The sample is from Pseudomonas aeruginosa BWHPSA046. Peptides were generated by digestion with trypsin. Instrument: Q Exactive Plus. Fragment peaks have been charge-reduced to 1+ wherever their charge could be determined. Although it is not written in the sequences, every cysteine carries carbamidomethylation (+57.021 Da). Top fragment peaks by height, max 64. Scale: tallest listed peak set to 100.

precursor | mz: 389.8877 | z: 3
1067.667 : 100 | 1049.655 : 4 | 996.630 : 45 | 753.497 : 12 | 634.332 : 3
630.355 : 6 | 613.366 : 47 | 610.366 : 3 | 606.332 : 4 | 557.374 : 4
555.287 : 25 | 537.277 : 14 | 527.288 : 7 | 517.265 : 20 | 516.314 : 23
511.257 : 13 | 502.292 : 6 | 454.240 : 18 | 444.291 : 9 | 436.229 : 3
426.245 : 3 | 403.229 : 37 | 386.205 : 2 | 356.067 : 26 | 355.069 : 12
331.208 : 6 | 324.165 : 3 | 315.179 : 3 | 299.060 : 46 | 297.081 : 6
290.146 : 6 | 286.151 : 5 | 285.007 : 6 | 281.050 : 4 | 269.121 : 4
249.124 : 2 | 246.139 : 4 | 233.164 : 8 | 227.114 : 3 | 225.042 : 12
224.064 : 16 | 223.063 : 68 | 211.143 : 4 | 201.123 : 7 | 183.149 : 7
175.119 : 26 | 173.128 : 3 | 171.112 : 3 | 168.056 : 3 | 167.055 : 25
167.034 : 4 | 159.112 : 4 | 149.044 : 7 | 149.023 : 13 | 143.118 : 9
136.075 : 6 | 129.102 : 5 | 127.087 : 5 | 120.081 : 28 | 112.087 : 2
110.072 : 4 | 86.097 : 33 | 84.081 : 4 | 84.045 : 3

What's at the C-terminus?
It is arginine (R).

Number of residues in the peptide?
10 amino acid residues.

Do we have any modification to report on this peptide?
No, none to report.

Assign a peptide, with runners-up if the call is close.
ERPATPLLDR
Estimated probability: 99%

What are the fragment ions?
y5 613.366, y3 403.229, imm. L/I 86.097, y1 175.119, b5 555.287, y4 516.314, b4 454.240, b5-H2O 537.277, y2 290.146, b2 286.151, b2-NH3 269.121, a4 426.245, b6-H2O 634.332, imm. E-H2O 84.045, b4-H2O 436.229, y3-NH3 386.205, imm. R-NH3 112.087